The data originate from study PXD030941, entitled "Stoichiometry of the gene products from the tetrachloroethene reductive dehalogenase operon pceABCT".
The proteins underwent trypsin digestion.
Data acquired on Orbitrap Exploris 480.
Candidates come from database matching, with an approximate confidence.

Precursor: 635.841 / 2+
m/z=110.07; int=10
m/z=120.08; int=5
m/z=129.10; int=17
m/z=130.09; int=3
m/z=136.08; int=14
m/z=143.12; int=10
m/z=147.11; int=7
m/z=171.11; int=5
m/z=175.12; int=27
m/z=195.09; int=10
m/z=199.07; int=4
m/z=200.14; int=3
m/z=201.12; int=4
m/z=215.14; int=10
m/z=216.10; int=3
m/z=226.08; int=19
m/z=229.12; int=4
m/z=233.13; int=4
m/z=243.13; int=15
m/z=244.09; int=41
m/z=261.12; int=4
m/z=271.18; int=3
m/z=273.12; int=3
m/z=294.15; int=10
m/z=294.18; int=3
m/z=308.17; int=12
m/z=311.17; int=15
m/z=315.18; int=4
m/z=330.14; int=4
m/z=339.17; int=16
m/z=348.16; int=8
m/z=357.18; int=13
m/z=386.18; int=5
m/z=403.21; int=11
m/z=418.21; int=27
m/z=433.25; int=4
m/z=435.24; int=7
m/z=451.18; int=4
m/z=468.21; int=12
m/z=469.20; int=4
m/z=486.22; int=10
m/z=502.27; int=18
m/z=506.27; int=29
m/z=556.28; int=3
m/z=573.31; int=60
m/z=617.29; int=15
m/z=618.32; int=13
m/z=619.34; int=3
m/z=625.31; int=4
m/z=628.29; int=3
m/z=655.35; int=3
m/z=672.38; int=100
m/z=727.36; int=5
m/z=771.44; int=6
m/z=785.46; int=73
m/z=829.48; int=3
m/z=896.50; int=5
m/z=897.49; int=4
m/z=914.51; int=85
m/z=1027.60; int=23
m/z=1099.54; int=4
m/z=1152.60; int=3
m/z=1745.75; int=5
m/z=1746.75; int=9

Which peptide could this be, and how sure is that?
- ENIEIVAVNNR - 0.99

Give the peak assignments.
143.12 [int. VA-CO], 171.11 [int. VA], 175.12 [y1], 215.14 [int. IE-CO], 216.10 [a2], 226.08 [b2-H2O], 243.13 [int. IE], 244.09 [b2], 339.17 [b3-H2O], 357.18 [b3], 386.18 [y3-NH3], 403.21 [y3], 468.21 [b4-H2O], 469.20 [b4-NH3], 486.22 [b4], 502.27 [y4], 556.28 [y5-NH3], 573.31 [y5], 655.35 [y6-NH3], 672.38 [y6], 785.46 [y7], 896.50 [y8-H2O], 914.51 [y8], 1027.60 [y9]

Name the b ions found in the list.
b2, b3 and b4.